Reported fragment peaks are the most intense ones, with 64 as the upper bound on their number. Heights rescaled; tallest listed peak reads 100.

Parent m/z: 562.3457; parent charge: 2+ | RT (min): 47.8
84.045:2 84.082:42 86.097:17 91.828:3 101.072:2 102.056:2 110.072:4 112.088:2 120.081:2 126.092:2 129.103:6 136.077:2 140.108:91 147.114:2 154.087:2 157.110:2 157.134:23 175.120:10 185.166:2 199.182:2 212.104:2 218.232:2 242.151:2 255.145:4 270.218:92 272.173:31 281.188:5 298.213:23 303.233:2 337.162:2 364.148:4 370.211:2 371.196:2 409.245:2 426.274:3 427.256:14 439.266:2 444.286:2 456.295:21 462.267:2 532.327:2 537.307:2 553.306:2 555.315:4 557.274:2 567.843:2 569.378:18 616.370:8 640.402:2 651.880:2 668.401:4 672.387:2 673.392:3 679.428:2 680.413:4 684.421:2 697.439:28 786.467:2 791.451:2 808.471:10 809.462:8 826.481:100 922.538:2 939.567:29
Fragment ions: 175.120 (y1 +R) | 272.173 (y2 +P) | 456.295 (y3 +K(prop)) | 569.378 (y4 +L) | 697.439 (y5 +Q) | 826.481 (y6 +E) | 939.567 (y7 +L) | 298.213 (b2 +K(prop)L) | 427.256 (b3 +E) | 555.315 (b4 +Q) | 668.401 (b5 +L) | 157.110 (y1-H2O) | 255.145 (y2-NH3) | 439.266 (y3-NH3) | 680.413 (y5-NH3) | 808.471 (y6-H2O) | 809.462 (y6-NH3) | 922.538 (y7-NH3) | 281.188 (b2-NH3) | 409.245 (b3-H2O) | 537.307 (b4-H2O) | 157.134 (a1) | 270.218 (a2) | 640.402 (a5) | 242.151 (int. QL) | 371.196 (int. LEQ) | 426.274 (int. QLK(prop)) | 84.045 (immonium E-H2O) | 86.097 (immonium L/I) | 101.072 (immonium Q) | 102.056 (immonium E) | 112.088 (immonium R-NH3)
Matches: {"K(prop)LEQLK(prop)PR": 0.90}
Modifications: propionylation on K1 and propionylation on K6
Calculated mass: 1122.6761 Da
Precursor mass error: +0.7 ppm
Cleavages seen: 7 of 7
Neutral mass: 1122.677 Da
Order taken from the database: none

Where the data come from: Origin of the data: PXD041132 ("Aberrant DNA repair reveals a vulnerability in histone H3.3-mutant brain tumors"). Sample origin: Homo sapiens. The sample: strain: U2OS; material: cells (histone gel bands from total extract). Protease: trypsin. Instrument used: Q Exactive HF. Fragmentation used: HCD.